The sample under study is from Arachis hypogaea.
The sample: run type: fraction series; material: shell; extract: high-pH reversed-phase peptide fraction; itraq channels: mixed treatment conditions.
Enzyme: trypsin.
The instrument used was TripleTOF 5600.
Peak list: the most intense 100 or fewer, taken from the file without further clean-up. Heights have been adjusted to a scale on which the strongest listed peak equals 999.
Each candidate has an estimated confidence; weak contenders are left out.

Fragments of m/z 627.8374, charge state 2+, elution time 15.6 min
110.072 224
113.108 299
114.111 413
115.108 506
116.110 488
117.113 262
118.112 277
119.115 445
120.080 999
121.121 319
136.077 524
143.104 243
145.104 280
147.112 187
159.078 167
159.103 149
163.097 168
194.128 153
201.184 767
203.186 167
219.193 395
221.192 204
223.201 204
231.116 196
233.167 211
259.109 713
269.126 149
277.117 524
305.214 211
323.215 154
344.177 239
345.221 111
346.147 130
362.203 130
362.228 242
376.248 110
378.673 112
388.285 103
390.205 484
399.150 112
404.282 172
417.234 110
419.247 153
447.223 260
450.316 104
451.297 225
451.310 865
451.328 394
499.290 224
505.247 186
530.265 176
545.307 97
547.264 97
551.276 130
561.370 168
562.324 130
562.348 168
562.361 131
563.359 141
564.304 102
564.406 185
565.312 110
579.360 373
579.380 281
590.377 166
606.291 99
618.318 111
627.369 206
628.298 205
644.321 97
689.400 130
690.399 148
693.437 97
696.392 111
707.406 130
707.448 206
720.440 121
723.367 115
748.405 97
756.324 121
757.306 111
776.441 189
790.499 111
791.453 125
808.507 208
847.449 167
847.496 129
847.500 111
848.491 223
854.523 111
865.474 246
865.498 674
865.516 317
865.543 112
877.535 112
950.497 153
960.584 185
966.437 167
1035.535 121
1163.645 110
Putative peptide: [Acetyl]-SFIGTQQK[iTRAQ8plex]
Estimated confidence: confident
Other possibilities: n/a
Modifications: acetylation on the N-terminus and an iTRAQ 8-plex tag on K8 | Chemical formula: C49[13C]7H91N14[15N]O17 | Intensity explained: 40% | Bond coverage: 6 of 7 | Taxon: Arachis hypogaea
Fragment matches: reporter = 113.11 | reporter = 114.11 | reporter = 115.11 | reporter = 116.11 | reporter = 117.11 | reporter = 118.11 | reporter = 119.12 | reporter = 121.12 | b2-H2O = 259.11 | b2 = 277.12 | cleaved tag = 305.21 | a3 = 362.20 | b3 = 390.21 | b4 = 447.22 | y1 = 451.31 | b5-H2O = 530.27 | y2-H2O = 561.37 | y2-NH3 = 562.35 | y2 = 579.38 | y3-NH3 = 690.40 | y3 = 707.45 | y4-H2O = 790.50 | y4-NH3 = 791.45 | y4 = 808.51 | y5-H2O = 847.50 | y5-NH3 = 848.49 | y5 = 865.50 | y6-H2O = 960.58